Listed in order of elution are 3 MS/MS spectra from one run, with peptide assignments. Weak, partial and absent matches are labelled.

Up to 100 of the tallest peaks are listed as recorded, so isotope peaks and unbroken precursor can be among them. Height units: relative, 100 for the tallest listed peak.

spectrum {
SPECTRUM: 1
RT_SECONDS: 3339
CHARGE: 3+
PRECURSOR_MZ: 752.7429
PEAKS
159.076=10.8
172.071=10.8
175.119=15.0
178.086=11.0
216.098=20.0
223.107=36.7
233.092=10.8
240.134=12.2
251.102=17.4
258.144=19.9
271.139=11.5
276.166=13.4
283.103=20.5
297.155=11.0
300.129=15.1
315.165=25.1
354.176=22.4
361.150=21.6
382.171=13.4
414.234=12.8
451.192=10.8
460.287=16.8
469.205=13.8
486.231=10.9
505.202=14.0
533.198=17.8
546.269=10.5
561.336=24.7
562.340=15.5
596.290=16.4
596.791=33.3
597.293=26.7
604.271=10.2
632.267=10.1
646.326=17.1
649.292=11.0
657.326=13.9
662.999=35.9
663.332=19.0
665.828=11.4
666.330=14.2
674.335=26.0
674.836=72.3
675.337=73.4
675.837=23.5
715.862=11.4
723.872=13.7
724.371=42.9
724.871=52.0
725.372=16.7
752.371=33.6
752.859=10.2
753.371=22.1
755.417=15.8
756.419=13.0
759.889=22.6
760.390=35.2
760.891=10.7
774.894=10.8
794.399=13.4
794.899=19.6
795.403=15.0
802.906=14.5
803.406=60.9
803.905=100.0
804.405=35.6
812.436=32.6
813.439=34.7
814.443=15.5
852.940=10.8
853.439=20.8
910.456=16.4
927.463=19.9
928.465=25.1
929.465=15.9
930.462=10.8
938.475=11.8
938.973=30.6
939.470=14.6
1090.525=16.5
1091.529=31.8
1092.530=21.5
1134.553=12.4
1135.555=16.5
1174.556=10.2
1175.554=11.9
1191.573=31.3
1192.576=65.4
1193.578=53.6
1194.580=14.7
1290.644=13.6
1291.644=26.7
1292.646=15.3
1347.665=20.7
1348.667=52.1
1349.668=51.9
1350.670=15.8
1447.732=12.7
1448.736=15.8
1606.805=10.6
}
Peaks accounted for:
175.119: y1+
Candidates, best first:
1) GVQGPPGPTGKPGKRGRPGADGGR (35%)
2) none of these (65%)

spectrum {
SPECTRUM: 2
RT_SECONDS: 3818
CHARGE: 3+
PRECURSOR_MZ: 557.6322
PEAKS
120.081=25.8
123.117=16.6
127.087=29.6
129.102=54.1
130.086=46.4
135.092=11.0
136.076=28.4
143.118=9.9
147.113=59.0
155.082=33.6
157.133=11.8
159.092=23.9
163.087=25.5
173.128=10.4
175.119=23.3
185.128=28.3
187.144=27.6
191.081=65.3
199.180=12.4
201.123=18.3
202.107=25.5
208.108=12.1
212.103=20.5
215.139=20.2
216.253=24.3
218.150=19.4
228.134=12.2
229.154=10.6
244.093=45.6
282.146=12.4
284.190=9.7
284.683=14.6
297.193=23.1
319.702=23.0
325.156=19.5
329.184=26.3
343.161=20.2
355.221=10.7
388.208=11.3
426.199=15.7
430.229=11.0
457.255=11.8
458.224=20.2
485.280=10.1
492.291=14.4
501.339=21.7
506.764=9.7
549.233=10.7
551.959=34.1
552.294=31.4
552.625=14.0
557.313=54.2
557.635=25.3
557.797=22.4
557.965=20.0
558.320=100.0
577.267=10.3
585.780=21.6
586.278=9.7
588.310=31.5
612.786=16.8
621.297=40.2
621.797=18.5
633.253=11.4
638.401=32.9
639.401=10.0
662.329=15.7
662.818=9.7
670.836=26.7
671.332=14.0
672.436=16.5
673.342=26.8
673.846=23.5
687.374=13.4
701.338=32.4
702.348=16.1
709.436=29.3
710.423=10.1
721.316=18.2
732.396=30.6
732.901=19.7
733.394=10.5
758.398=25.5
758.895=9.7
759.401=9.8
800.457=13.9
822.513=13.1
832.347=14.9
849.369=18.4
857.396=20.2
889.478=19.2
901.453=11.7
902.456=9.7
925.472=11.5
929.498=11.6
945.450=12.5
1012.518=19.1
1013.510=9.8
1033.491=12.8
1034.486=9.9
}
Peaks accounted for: none made
Candidates, best first: no confident match

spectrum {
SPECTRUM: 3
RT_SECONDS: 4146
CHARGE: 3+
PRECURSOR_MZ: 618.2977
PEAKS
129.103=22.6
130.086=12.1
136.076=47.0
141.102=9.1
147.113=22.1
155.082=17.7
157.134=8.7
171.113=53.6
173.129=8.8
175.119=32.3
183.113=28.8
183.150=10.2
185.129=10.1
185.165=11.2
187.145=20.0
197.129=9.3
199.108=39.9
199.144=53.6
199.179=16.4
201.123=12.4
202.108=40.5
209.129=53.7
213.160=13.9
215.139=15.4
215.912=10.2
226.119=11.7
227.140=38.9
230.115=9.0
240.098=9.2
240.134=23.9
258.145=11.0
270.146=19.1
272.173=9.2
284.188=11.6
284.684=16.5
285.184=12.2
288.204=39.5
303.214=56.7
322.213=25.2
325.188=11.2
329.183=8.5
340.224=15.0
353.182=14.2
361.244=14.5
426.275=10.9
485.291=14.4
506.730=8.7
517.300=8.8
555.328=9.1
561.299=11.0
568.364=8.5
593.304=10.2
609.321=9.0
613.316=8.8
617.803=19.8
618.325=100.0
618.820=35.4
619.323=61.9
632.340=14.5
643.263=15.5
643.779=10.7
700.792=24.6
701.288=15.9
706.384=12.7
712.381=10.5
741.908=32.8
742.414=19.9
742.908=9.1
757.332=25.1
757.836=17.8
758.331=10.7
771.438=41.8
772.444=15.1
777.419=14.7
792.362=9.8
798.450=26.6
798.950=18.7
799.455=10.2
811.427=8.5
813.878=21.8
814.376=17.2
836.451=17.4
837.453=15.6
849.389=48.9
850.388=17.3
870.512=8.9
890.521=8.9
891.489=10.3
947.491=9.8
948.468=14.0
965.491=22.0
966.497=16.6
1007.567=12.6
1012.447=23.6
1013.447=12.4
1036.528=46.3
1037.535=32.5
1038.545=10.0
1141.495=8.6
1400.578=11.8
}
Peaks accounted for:
175.119: y1+
303.214: y2+
632.340: y5+
792.362: y6+
849.389: y7+
1012.447: y8+
506.730: y8++
1141.495: y9+
1400.578: y12+
700.792: y12++
757.332: y13++
813.878: y14++
227.140: b2+
340.224: b3+
712.381: b7+
209.129: b2-H2O+
322.213: b3-H2O+
199.144: a2+
136.076: immonium Y
701.288: y12++ M+1
757.836: y13++ M+1
758.331: y13++ M+2
814.376: y14++ M+1
850.388: y7+ M+1
1013.447: y8+ M+1
Candidates, best first:
1) (+26)-VTLLDGSEYGC(cam)DVDKR (85%)
2) none of these (15%)
Monoisotopic mass: 1851.8673 Da; Error: +2.2 ppm; Order taken from the database: V1-T2, D5-S7, D12-D14

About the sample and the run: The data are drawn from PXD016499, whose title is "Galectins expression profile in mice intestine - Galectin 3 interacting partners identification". Sample source (organism): Mus musculus. Sample details: strain: C57BL/6; material: jejunum enterocytes. Protease for the digest: trypsin. Fragmentation was done with HCD.